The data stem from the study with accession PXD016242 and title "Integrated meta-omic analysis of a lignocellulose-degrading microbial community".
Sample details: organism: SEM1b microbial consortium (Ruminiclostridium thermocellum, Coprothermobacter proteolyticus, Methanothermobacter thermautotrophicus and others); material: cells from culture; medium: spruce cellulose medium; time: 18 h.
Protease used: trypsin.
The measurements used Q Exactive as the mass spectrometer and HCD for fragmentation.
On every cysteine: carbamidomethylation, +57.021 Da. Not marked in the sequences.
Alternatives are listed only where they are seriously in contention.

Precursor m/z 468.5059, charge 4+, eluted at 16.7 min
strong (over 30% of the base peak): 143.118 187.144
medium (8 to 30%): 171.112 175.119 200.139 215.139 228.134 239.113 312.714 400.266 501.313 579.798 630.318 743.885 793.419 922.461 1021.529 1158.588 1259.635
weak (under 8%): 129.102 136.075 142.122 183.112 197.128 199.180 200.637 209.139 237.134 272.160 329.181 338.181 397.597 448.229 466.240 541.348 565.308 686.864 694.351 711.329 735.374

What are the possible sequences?
GITINITHVEYETPKR
ID confidence: 99%
Other possibilities: none found

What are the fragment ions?
175.119 y1+, 400.266 y3+, 200.637 y3++, 501.313 y4+, 793.419 y6+, 922.461 y7+, 1021.529 y8+, 1158.588 y9+, 579.798 y9++, 1259.635 y10+, 630.318 y10++, 686.864 y11++, 743.885 y12++, 171.112 b2+, 272.160 b3+, 735.374 y12-NH3++, 143.118 a2+, 187.144 int IT-CO, 197.128 int IT-H2O, 200.139 int IN-CO, 209.139 int HV-CO, 215.139 int IT, 228.134 int IN, 237.134 int HV, 239.113 int TH, 329.181 int TIN, 338.181 int THV, 466.240 int NITH, 136.075 imm. Y

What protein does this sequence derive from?
Elongation factor Tu (tuf, B5Y989, Coprothermobacter proteolyticus), residues 60 to 75.

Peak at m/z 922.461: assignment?
Ion y7+ is the peak at m/z 922.461: the last 7 residues (EYETPKR), charge 1+.

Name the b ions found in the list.
b2 and b3.